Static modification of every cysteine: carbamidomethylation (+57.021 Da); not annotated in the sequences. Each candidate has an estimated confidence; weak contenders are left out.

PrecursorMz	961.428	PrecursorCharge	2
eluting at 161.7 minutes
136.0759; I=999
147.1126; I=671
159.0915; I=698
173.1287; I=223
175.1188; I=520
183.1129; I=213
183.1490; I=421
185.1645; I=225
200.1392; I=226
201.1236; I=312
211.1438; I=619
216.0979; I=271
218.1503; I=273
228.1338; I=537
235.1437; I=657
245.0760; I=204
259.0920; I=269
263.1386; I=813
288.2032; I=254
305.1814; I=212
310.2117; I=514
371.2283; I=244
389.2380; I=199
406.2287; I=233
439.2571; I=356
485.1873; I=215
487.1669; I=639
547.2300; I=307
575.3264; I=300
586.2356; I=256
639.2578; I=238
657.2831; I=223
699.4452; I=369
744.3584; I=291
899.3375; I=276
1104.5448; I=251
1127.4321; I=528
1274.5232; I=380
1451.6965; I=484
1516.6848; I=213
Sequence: (pyro)-QYADDWHLDFIETSAK (prob. 90%)
PTMs: cyclisation to pyroglutamate on the N-terminus
Formula: C88H120N20O29
Share of listed intensity explained: 32%
Bonds covered: 7 of 15
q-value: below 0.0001
Protein: Putative ral (A0A3Q0KGP3)
Protein positions: 137-152
Organism: Schistosoma mansoni
Precursor neutral mass: 1920.841 Da
Residues the ladder does not order: Q1-H7, L8-D9, I11-E12
Fragment ions: 147.1126: y1, 218.1503: y2, 305.1814: y3, 406.2287: y4, 899.3375: b7, 1127.4321: b9, 1274.5232: b10, 200.1392: y2-H2O, 201.1236: y2-NH3, 136.0759: immonium Y, 159.0915: immonium W

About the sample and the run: The sample comes from Schistosoma mansoni. Conditions of this sample: material: male posterior third (back end); time: adult, 45 days after mouse infection; sex: male. Digestion was done with trypsin.